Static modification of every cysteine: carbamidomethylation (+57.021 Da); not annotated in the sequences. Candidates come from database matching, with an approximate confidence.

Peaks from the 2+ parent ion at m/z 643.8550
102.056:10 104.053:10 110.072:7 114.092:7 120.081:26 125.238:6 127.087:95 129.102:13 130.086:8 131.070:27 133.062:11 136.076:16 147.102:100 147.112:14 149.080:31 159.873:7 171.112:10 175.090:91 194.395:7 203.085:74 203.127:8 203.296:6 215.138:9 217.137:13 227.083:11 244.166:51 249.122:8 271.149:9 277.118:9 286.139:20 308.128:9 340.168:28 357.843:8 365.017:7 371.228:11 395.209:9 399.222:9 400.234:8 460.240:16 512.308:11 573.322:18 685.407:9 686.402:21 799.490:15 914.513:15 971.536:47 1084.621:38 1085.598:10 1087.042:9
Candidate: AMLGDIIISEPK
Match confidence: 99%
Molecular formula: C57H99N13O18S | Share of listed intensity explained: 46% | Bonds covered: 8 of 11 | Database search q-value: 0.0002 | Precursor neutral mass: 1285.695 Da | Termini: one end was not made by the enzyme | Order not fixed by the main ion series: A1-M2, G4-D5, S9-E10
Fragment annotation: 102.056 immonium E | 104.053 immonium M | 129.102 y1-H2O | 130.086 y1-NH3 | 147.112 y1 | 171.112 internal LG | 175.090 a2 | 203.085 b2 | 244.166 y2 | 286.139 internal LGD | 399.222 internal LGDI | 460.240 y4 | 573.322 y5 | 686.402 y6 | 799.490 y7 | 971.536 y9 | 1084.621 y10

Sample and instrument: Peptides were produced with trypsin as the protease. Measured on Q Exactive HF (HCD).